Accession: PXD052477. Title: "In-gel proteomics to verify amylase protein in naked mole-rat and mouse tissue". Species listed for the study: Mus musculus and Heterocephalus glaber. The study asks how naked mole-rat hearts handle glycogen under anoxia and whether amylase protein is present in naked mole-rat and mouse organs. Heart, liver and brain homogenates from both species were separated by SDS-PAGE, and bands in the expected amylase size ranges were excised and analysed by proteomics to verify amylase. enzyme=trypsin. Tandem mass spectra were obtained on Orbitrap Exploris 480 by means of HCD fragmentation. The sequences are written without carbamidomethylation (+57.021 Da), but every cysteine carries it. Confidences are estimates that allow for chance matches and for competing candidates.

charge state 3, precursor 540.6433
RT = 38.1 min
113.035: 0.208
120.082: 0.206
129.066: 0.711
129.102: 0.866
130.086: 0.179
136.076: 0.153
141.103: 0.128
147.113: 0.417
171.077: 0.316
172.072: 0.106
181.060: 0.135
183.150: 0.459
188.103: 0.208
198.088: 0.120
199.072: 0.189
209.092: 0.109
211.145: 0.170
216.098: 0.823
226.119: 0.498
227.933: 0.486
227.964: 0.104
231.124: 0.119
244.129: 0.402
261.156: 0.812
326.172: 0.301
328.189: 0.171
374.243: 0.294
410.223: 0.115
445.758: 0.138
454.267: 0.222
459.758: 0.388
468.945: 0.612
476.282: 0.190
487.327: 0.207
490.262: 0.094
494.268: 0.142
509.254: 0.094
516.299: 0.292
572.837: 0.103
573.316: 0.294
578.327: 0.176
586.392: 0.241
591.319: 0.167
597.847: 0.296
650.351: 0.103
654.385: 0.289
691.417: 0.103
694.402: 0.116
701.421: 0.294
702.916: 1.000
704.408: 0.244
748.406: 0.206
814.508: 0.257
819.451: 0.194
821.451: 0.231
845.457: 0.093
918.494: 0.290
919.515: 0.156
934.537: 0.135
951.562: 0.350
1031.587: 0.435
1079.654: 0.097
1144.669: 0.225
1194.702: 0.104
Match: TNPIDKHLDVLINK
Conf.: almost certain, 99%
Other candidates: none
Mods: none
Elemental formula: C72H122N20O22
Precursor error: +2.4 ppm
Share of listed intensity explained: 59%
Backbone bonds with an ion: 12 of 13
Observed mass: 1618.908 Da
Residues the ladder does not order: T1-N2
Matched peaks: {"y1-H2O": 129.102, "y1-NH3": 130.086, "y1": 147.113, "int(PI-CO)": 183.150, "a2": 188.103, "b2-H2O": 198.088, "b2-NH3": 199.072, "int(PI)": 211.145, "b2": 216.098, "y2-NH3": 244.129, "y2": 261.156, "b6-H2O^2": 326.172, "int(LDV)": 328.189, "y3": 374.243, "int(PIDK)": 454.267, "y12^3": 468.945, "y8^2": 476.282, "y4": 487.327, "b9-NH3^2": 509.254, "y5": 586.392, "y10^2": 597.847, "y11^2": 654.385, "y12-NH3^2": 694.402, "y6": 701.421, "y12^2": 702.916, "int(PIDKHL)": 704.408, "y7": 814.508, "b8": 919.515, "y8-NH3": 934.537, "y8": 951.562, "y9": 1079.654, "y10": 1194.702}